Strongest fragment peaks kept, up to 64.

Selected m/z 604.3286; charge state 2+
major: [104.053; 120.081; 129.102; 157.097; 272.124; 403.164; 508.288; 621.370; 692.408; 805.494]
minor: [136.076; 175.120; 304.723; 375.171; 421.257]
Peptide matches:
* [+43.0058]-IDMIALSFVR [0.90]
Precursor error: -0.4 ppm
Bond coverage: 8 of 9
Order not shown by the fragments: F8-V9
Peaks accounted for: {"175.12": "y1", "421.26": "y3", "508.29": "y4", "621.37": "y5", "692.41": "y6", "805.49": "y7", "157.10": "b1", "272.12": "b2", "403.16": "b3", "129.10": "a1", "375.17": "a3", "104.05": "M immonium", "120.08": "F immonium"}

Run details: The protease here was trypsin. Measurements were performed with Q Exactive as the instrument.